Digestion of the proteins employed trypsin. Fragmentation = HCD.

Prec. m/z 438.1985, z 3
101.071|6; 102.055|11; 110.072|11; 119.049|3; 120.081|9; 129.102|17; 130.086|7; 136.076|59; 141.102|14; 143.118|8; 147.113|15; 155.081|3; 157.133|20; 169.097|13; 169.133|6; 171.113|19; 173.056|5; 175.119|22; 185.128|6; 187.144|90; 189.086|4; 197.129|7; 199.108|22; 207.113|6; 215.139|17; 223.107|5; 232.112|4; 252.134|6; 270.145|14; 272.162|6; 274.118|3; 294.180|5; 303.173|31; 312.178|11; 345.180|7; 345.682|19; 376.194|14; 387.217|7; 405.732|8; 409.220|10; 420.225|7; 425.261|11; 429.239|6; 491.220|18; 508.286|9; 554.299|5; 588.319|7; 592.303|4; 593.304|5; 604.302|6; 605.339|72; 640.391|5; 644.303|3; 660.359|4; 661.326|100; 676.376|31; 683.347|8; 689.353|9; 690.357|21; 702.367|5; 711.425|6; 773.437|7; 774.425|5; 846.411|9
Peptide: YSSEYEEIHR (very strong, 99%)
Modified residues: none
Theoretical neutral mass: 1311.5731 Da
Mass error: +0.4 ppm
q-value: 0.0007
Measured neutral mass: 1311.574 Da
Residues whose order the peaks leave open: Y1-E4
Assignments:
101.071|6 [?]; 102.055|11 [immonium E]; 110.072|11 [immonium H]; 119.049|3 [?]; 120.081|9 [?]; 129.102|17 [?]; 130.086|7 [?]; 136.076|59 [immonium Y]; 141.102|14 [?]; 143.118|8 [?]; 147.113|15 [?]; 155.081|3 [?]; 157.133|20 [?]; 169.097|13 [?]; 169.133|6 [?]; 171.113|19 [?]; 173.056|5 [?]; 175.119|22 [y1]; 185.128|6 [?]; 187.144|90 [?]; 189.086|4 [?]; 197.129|7 [?]; 199.108|22 [?]; 207.113|6 [?]; 215.139|17 [?]; 223.107|5 [a2]; 232.112|4 [?]; 252.134|6 [?]; 270.145|14 [?]; 272.162|6 [?]; 274.118|3 [?]; 294.180|5 [?]; 303.173|31 [?]; 312.178|11 [y2]; 345.180|7 [?]; 345.682|19 [?]; 376.194|14 [?]; 387.217|7 [?]; 405.732|8 [?]; 409.220|10 [?]; 420.225|7 [?]; 425.261|11 [y3]; 429.239|6 [?]; 491.220|18 [?]; 508.286|9 [?]; 554.299|5 [y4]; 588.319|7 [?]; 592.303|4 [?]; 593.304|5 [?]; 604.302|6 [?]; 605.339|72 [?]; 640.391|5 [?]; 644.303|3 [?]; 660.359|4 [?]; 661.326|100 [?]; 676.376|31 [?]; 683.347|8 [y5]; 689.353|9 [?]; 690.357|21 [?]; 702.367|5 [?]; 711.425|6 [?]; 773.437|7 [?]; 774.425|5 [?]; 846.411|9 [y6]